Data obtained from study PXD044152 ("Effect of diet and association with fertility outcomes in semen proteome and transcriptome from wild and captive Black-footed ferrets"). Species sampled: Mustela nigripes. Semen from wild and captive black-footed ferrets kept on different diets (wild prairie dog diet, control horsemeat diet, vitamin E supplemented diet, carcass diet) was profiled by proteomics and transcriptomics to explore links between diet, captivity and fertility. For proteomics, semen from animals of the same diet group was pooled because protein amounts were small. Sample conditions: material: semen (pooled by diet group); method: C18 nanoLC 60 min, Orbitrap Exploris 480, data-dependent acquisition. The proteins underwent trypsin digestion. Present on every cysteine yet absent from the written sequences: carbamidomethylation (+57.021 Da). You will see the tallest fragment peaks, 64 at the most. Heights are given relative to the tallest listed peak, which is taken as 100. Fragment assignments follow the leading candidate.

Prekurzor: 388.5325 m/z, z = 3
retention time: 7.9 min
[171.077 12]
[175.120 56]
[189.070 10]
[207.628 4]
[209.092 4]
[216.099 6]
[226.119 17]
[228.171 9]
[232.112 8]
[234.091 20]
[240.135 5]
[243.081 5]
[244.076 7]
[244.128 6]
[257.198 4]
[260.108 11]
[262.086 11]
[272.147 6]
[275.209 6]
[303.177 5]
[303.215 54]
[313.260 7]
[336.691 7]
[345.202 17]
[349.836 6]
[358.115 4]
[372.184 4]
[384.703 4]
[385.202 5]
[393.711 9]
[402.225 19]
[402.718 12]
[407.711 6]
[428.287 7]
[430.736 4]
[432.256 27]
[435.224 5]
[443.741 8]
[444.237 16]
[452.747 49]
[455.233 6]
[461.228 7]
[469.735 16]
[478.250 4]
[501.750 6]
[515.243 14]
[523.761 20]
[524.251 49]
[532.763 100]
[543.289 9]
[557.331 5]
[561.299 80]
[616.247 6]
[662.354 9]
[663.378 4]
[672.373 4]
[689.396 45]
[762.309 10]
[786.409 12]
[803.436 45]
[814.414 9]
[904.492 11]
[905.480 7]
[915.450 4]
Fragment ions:
175.120  y1
207.628  y3-H2O++
216.099  int TN
232.112  a2
234.091  int CT-CO
244.076  int CT-H2O
260.108  b2
262.086  int CT
272.147  y4-H2O++
303.215  y2
336.691  y5-NH3++
345.202  y5++
393.711  y6-NH3++
402.225  y6++
432.256  y3
443.741  y7-H2O++
444.237  y7-NH3++
452.747  y7++
523.761  y8-H2O++
524.251  y8-NH3++
532.763  y8++
543.289  y4-H2O
561.299  y4
672.373  y5-NH3
689.396  y5
786.409  y6-NH3
803.436  y6
904.492  y7
Candidates:
  VCTNKEEKR (near certain)
Modified residues: only the fixed ones; Chemical formula: C46H82N16O17S; Calculated mass: 1162.5765 Da; Bonds covered: 8 of 8; Protein: A-kinase anchor protein 4 (AKAP4, A0A8U0MUB6); Precursor neutral mass: 1162.576 Da; Order not shown by the fragments: none